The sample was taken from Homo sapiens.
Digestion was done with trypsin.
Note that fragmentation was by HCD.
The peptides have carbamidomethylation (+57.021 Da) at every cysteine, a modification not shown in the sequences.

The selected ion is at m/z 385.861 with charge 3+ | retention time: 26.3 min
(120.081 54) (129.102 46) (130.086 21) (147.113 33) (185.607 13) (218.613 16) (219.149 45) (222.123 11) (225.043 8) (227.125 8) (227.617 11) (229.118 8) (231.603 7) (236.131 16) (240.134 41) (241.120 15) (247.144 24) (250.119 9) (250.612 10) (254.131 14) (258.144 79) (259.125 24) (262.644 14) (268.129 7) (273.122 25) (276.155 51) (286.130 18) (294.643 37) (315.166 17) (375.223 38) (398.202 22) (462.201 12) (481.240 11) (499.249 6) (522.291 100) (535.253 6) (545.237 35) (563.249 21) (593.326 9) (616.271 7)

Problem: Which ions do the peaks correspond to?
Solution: y1 +K = 147.11, y2 +E = 276.16, y3 +V = 375.22, y4 +F = 522.29, y5 +A = 593.33, b2 +KE = 258.14, b3 +G = 315.17, b4 +M[Oxidation] = 462.20, b4++ = 231.60, b5 +T = 563.25, y1-H2O = 129.10, y1-NH3 = 130.09, y2-NH3 = 259.13, b2-H2O = 240.13, b2-NH3 = 241.12, b4-CH4SO = 398.20, b5-CH4SO = 499.25, b5-H2O = 545.24, b5-H2O++ = 273.12, b6-H2O = 616.27, a5 = 535.25, int. FV-CO = 219.15, int. VE = 229.12, int. FV = 247.14, imm(F) = 120.08

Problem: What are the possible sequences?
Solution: KEGM[Oxidation]TAFVEK
How sure: 0.99

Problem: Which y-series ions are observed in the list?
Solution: y1, y2, y3, y4 and y5.

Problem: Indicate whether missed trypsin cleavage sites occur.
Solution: After K1; 1 in total.